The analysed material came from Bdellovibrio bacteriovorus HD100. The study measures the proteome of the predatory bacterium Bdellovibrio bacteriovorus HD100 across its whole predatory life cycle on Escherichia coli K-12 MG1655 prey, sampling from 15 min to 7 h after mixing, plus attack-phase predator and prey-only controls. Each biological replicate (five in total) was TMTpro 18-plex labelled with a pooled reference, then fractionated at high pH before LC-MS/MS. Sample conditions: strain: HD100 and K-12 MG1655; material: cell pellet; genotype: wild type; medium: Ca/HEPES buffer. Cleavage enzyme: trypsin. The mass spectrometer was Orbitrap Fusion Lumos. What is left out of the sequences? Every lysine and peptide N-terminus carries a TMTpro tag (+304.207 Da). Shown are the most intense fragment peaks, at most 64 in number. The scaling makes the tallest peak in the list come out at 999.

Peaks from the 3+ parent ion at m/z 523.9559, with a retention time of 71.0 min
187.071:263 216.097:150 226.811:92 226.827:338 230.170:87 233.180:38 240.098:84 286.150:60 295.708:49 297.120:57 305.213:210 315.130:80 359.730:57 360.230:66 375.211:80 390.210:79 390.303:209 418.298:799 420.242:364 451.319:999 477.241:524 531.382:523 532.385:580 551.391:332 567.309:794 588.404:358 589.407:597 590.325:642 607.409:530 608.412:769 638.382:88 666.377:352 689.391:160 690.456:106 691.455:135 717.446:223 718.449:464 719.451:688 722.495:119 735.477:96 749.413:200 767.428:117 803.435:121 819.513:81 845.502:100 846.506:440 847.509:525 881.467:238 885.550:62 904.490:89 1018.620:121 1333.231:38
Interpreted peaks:
m/z 567.31: b2
m/z 590.33: y5
m/z 477.24: y4
m/z 420.24: b1
m/z 666.38: b3
m/z 881.47: b5
m/z 305.21: intact tag
m/z 749.41: b4-H2O
m/z 689.39: y6
m/z 803.44: y7
m/z 767.43: b4
m/z 904.49: y8
m/z 638.38: a3
m/z 390.21: y3
m/z 286.15: y2-NH3
Assignment: DFVTNVLSSQR 99%
PTMs: only the fixed ones; Precursor mass error: -1.6 ppm; Explained intensity: 28%; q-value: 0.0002; Species: Bdellovibrio bacteriovorus